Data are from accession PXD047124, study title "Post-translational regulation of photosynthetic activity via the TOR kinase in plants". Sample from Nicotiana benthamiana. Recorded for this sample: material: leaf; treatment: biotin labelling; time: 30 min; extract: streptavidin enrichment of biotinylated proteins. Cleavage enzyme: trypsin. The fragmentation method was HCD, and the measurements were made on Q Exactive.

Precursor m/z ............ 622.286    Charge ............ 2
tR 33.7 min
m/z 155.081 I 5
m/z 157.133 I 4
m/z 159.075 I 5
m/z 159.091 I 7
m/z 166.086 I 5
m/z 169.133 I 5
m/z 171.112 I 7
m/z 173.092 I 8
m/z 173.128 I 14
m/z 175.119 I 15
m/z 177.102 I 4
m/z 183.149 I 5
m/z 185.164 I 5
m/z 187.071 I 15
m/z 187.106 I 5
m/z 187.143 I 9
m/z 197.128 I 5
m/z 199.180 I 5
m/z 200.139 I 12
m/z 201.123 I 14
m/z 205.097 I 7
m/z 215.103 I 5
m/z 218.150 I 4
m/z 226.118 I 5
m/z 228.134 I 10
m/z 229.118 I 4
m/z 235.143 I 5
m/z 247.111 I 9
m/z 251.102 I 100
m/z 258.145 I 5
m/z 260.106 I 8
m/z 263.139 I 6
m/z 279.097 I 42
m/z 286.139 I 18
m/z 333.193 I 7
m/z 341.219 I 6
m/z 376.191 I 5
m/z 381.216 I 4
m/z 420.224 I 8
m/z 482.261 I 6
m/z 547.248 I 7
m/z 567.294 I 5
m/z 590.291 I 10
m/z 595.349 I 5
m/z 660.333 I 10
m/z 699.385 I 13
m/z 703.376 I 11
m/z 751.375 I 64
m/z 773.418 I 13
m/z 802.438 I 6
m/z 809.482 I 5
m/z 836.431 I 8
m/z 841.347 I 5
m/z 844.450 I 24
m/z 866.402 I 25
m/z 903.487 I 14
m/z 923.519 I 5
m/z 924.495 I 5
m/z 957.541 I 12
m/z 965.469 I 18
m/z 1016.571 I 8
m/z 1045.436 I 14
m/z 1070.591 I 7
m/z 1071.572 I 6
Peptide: DYVDPSFSWK
Probability: 0.99
Modified residues: none; Calculated mass: 1242.5557 Da; Bonds covered: 6 of 9; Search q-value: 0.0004; Measured neutral mass: 1242.557 Da
Assignments:
159.091: W immonium
251.102: a2
279.097: b2
333.193: y2
376.191: y6^2
420.224: y3
567.294: y4
751.375: y6
866.402: y7
965.469: y8